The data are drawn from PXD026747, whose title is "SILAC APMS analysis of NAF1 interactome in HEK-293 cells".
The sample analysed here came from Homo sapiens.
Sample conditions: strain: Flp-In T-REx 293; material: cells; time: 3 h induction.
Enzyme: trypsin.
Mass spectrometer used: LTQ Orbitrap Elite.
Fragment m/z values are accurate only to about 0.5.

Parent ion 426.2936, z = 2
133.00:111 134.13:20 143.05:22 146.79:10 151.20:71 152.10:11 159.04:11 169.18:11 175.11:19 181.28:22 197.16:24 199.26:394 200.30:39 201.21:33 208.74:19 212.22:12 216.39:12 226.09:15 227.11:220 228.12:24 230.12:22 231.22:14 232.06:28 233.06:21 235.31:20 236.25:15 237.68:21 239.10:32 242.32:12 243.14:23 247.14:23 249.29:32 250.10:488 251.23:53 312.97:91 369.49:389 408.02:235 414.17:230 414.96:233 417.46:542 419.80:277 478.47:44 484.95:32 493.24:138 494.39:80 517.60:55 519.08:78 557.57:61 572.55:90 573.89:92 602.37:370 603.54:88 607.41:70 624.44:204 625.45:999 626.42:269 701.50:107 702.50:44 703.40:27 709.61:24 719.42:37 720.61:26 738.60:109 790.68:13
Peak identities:
151.20	y1
250.10	y2
493.24	y4
247.14	y4++
625.45	y5
738.60	y6
227.11	b2
602.37	b5
701.50	b6
133.00	y1-H2O
607.41	y5-H2O
199.26	a2
417.46	precursor-H2O++
603.54	b5 isotope
626.42	y5 isotope
702.50	b6 isotope
Candidate sequences:
* IIK[Label:2H(4)]NEVK[Label:2H(4)] | very strong, 99%
Modifications: a SILAC label on K3 and a SILAC label on K7 | Molecular formula: C38H62[2H]8N10O11 | Precursor error: -0.1 ppm | Share of listed intensity explained: 58% | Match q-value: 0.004 | Protein: Large ribosomal subunit protein eL14 (RPL14, P50914) | Location: 122-128 | Observed mass: 850.573 Da | Order not shown by the fragments: N4-E5